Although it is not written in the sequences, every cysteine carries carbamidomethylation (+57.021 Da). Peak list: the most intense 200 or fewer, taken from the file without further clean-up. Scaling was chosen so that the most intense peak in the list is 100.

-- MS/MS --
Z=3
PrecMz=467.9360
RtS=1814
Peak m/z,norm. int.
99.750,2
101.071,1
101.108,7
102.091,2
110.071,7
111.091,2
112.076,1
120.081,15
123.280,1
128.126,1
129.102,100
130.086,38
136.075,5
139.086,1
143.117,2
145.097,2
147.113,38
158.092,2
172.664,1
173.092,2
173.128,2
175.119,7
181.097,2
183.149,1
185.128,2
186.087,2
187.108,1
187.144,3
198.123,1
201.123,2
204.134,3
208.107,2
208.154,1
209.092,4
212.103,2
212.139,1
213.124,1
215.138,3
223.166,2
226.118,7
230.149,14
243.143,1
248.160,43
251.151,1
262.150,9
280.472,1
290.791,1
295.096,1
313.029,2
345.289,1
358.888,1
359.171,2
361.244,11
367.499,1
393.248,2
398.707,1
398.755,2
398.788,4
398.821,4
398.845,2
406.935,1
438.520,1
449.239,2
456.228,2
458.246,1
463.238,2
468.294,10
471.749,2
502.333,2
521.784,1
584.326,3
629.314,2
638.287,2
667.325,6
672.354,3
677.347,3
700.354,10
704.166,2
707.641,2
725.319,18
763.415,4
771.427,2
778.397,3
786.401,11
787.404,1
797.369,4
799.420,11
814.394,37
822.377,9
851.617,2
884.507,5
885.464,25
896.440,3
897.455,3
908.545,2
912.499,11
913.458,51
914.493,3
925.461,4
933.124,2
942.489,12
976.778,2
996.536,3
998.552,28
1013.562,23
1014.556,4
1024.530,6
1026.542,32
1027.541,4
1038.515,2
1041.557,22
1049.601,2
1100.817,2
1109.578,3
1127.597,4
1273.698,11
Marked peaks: 129.102 (y(1)-H2O) | 248.160 (y(2)) | 147.113 (y(1)) | 130.086 (y(1)-NH3) | 1013.562 (a(9)) | 1041.557 (b(9)) | 120.081 (F immonium) | 230.149 (y(2)-H2O) | 942.489 (b(8)) | 1273.698 (y(11)) | 361.244 (y(3)) | 101.108 (a(1)) | 226.118 (b(2)-NH3) | 1024.530 (b(9)-NH3) | 925.461 (b(8)-NH3) | 914.493 (a(8)) | 584.326 (b(5)) | 778.397 (b(7)-NH3) | 463.238 (b(8)-NH3++) | 359.171 (PNF internal) | 471.749 (b(8)++) | 456.228 (NANR internal) | 243.143 (b(2))
First choice: KNANRPNFVITK (99%)
Molecular formula: C62H104N20O17
Calculated monoisotopic mass: 1400.7888 Da
Precursor mass error: -1.9 ppm
Matched intensity: 45%
Bond coverage: 7 of 11
Measured neutral mass: 1400.786 Da

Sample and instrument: Sampled organism(s): Schistosoma mansoni. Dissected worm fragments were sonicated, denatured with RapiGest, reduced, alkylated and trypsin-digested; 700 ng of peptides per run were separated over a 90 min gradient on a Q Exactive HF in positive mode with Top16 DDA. Sample conditions: material: esophageal fragment of adult worm; time: adult, 45 days after mouse infection. Proteins were subjected to digestion with trypsin. MS used: Q Exactive HF.